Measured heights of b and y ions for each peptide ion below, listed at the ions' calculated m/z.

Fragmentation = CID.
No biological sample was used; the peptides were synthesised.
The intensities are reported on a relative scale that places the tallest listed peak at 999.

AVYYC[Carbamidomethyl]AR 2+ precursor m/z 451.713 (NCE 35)
171.113 205 b2
175.119 31 y1
246.156 25 y2
285.129 3 y4(2+)
334.176 119 b3
366.660 771 y5(2+)
406.187 119 y3
416.195 43 y6(2+)
497.239 46 b4
569.250 260 y4
657.270 19 b5
728.307 18 b6
732.313 999 y5

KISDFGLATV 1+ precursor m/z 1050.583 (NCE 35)
329.218 11 b3
403.255 7 y4
444.245 130 b4
460.277 10 y5
591.314 273 b5
607.345 100 y6
648.335 82 b6
722.372 11 y7
761.419 576 b7
809.404 29 y8
832.456 999 b8
922.488 28 y9
933.504 756 b9

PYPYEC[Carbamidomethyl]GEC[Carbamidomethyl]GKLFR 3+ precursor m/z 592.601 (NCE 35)
175.119 1 y1
261.123 74 b2
282.187 1 y4(2+)
310.698 1 y5(2+)
322.187 1 y2
358.176 2 b3
390.713 7 y6(2+)
435.271 6 y3
455.234 1 y7(2+)
483.745 3 y8(2+)
521.239 1 b4
563.366 3 y4
563.760 23 y9(2+)
620.388 3 y5
628.282 14 y10(2+)
650.282 6 b5
671.266 1 b11(2+)
709.813 17 y11(2+)
758.340 999 y12(2+)
780.419 5 y6
801.342 2 b13(2+)
810.313 5 b6
839.871 24 y13(2+)
867.334 2 b7
909.461 2 y7
966.483 4 y8
996.377 2 b8
1126.513 2 y9
1255.556 1 y10
1341.524 1 b11

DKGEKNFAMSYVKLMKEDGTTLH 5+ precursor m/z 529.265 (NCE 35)
156.077 259 y1
236.132 19 y4(2+)
244.129 99 b2
269.161 79 y2
279.648 51 b5(2+)
300.819 4 y8(3+)
301.151 47 b3
322.156 23 y6(2+)
336.669 76 b6(2+)
341.164 36 b9(3+)
344.499 29 y9(3+)
370.175 171 b10(3+)
370.208 171 y3
382.194 91 y10(3+)
410.203 109 b7(2+)
424.892 129 y11(3+)
430.193 134 b4
450.725 253 y8(2+)
457.915 123 y12(3+)
471.256 180 y4
511.242 525 b9(2+)
512.269 253 y13(3+)
528.278 2 y5
541.280 294 y14(3+)
558.288 432 b5
572.787 774 y10(2+)
581.625 112 b15(3+)
608.639 999 y16(3+)
624.323 376 b16(3+)
636.290 514 b11(2+)
636.834 514 y11(2+)
643.305 187 y6
657.662 612 y17(3+)
667.338 123 b17(3+)
672.331 147 b6
686.369 303 y12(2+)
695.676 240 y18(3+)
705.680 102 b18(3+)
724.687 37 b19(3+)
749.872 70 b13(2+)
758.370 120 b20(3+)
767.900 123 y13(2+)
772.347 111 y7
781.389 56 y20(3+)
792.052 90 b21(3+)
800.396 21 y21(3+)
806.414 50 b14(2+)
811.416 458 y14(2+)
819.400 23 b7
829.747 24 b22(3+)
871.934 171 b15(2+)
876.937 167 y15(2+)
890.437 33 b8
900.442 68 y8
912.455 87 y16(2+)
935.981 11 b16(2+)
985.989 2 y17(2+)
1000.503 14 b17(2+)
1021.477 19 b9
1031.483 20 y9
1058.016 6 b18(2+)
1086.527 5 b19(2+)
1107.058 22 y19(2+)
1108.509 11 b10
1144.567 13 y10
1271.573 6 b11
1272.662 10 y11
1370.641 4 b12
1371.730 4 y12
1498.736 1 b13

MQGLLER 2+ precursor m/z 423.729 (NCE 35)
175.119 24 y1
260.106 332 b2
294.179 1 y5(2+)
304.162 47 y2
317.128 46 b3
358.208 65 y6(2+)
417.246 111 y3
430.212 14 b4
530.330 40 y4
543.296 14 b5
587.351 999 y5
672.339 13 b6
715.410 124 y6

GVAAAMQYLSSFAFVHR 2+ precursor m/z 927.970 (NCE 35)
299.171 18 b4
312.178 233 y2
370.208 99 b5
411.246 275 y3
475.746 155 y8(2+)
501.249 94 b6
532.288 26 y9(2+)
558.315 613 y4
613.819 62 y10(2+)
629.308 517 b7
629.352 517 y5
743.369 223 y12(2+)
776.420 444 y6
792.371 411 b8
814.406 265 y14(2+)
840.914 190 b16(2+)
849.925 135 y15(2+)
863.452 679 y7
899.459 666 y16(2+)
905.455 451 b9
950.484 999 y8
992.487 234 b10
1063.568 813 y9
1079.519 179 b11
1226.587 744 b12
1226.632 744 y10
1297.625 153 b13
1354.690 541 y11
1444.693 129 b14
1485.731 308 y12
1543.761 74 b15
1556.768 61 y13
1680.820 186 b16

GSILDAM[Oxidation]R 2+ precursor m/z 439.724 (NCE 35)
145.061 10 b2
175.119 34 y1
258.145 260 b3
311.155 19 y5(2+)
322.154 58 y2
367.697 575 y6(2+)
371.229 447 b4
393.191 178 y3
411.213 20 y7(2+)
486.256 116 b5
508.218 997 y4
557.293 38 b6
621.302 999 y5
704.328 45 b7
734.387 74 y6

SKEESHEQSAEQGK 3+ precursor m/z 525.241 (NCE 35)
173.092 1 b3(2+)
204.134 26 y2
216.134 78 b2
231.121 1 y4(2+)
281.129 1 b5(2+)
310.156 10 y6(2+)
332.193 47 y3
345.177 33 b3
349.659 29 b6(2+)
374.185 11 y7(2+)
414.180 63 b7(2+)
438.707 23 y8(2+)
461.235 56 y4
474.219 50 b4
478.209 94 b8(2+)
507.236 115 y9(2+)
532.273 37 y5
550.752 164 y10(2+)
557.244 35 b10(2+)
561.251 10 b5
615.273 89 y11(2+)
619.305 140 y6
621.765 77 b11(2+)
679.795 999 y12(2+)
685.795 41 b12(2+)
698.310 84 b6
714.305 27 b13(2+)
743.842 9 y13(2+)
747.363 73 y7
827.353 24 b7
876.406 57 y8
955.412 6 b8
1013.465 2 y9
1042.444 2 b9
1100.497 3 y10
1113.481 1 b10
1242.523 2 b11

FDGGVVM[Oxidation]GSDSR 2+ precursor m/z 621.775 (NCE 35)
175.119 2 y1
262.151 225 y2
263.103 72 b2
320.124 25 b3
334.637 2 y6(2+)
377.146 96 b4
377.178 96 y3
384.171 41 y7(2+)
433.705 6 y8(2+)
462.216 5 y9(2+)
464.210 40 y4
476.214 234 b5
490.727 235 y10(2+)
521.231 409 y5
548.240 36 y11(2+)
575.282 130 b6
668.267 568 y6
722.318 116 b7
767.335 999 y7
779.339 14 b8
866.371 111 b9
866.404 111 y8
923.425 52 y9
980.447 163 y10
981.398 233 b10
1068.430 9 b11
1095.474 13 y11

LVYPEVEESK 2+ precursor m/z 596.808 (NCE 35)
213.160 152 b2
234.145 16 y2
360.674 1 y6(2+)
363.187 9 y3
376.223 177 b3
409.201 39 y7(2+)
473.276 3 b4
490.732 999 y8(2+)
492.230 24 y4
540.266 6 y9(2+)
591.298 2 y5
602.318 1 b5
701.387 13 b6
720.341 20 y6
817.394 824 y7
830.429 8 b7
959.472 20 b8
980.457 733 y8
1046.504 4 b9
1079.526 13 y9

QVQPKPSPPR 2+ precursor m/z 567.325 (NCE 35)
175.119 67 y1
228.134 90 b2
272.172 24 y2
341.206 8 y6(2+)
356.193 118 b3
369.224 209 y3
389.732 165 y7(2+)
431.743 16 b8(2+)
453.246 266 b4
453.761 72 y8(2+)
456.257 31 y4
480.269 13 b9(2+)
503.296 104 y9(2+)
553.309 999 y5
581.341 32 b5
678.393 7 b6
681.404 23 y6
765.425 28 b7
778.457 975 y7
862.478 10 b8
906.516 168 y8
959.531 63 b9

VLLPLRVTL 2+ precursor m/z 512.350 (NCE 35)
213.160 368 b2
233.150 19 y2
301.205 1 y5(2+)
326.244 303 b3
332.218 6 y3
346.745 1 b6(2+)
349.732 134 y6(2+)
396.279 3 b7(2+)
406.274 450 y7(2+)
423.297 6 b4
446.803 127 b8(2+)
462.816 8 y8(2+)
488.319 15 y4
536.381 7 b5
601.403 14 y5
692.482 12 b6
698.456 999 y6
791.550 27 b7
811.540 310 y7
892.598 28 b8
924.624 6 y8